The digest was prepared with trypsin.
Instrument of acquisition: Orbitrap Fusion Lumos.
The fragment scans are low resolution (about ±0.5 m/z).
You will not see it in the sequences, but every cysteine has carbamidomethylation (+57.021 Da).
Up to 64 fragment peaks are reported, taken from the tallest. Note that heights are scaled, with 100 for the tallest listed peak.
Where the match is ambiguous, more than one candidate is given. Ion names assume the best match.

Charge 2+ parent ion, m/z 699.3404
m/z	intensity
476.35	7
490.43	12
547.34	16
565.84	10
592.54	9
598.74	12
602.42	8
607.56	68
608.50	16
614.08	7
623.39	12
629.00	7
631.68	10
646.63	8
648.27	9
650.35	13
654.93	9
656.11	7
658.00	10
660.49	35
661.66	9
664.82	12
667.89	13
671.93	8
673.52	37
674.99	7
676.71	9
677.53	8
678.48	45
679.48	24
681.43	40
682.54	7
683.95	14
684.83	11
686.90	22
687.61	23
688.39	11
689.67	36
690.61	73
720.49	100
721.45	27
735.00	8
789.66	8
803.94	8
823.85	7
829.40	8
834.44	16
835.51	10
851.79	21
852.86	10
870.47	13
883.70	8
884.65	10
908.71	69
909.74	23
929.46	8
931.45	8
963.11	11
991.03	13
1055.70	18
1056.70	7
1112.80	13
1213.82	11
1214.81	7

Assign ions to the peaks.
ion	m/z
y4	476.35
b5	490.43
b6	547.34
y11++	607.56
y5	623.39
b7-H2O	660.49
b7-H2O M+1	661.66
b7	678.48
b7 M+1	679.48
prec-H2O++	690.61
y6	720.49
y6 M+1	721.45
y8	908.71
y8 M+1	909.74
y9	1055.70
y9 M+1	1056.70
y10	1112.80
y11	1213.82
y11 M+1	1214.81

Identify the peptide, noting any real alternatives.
AITGFGMPM[Oxidation]GPFR, 0.99

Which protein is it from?
Uncharacterized protein (SELMODRAFT_168461, D8R530), residues 521 to 533; it is shared, with other genes numbering 1.

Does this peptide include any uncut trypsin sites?
No missed cleavages.

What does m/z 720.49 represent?
At m/z 720.49: y6, corresponding to the last 6 residues (PMGPFR), charge 1+.

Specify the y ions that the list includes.
y4, y5, y6, y8, y9, y10 and y11.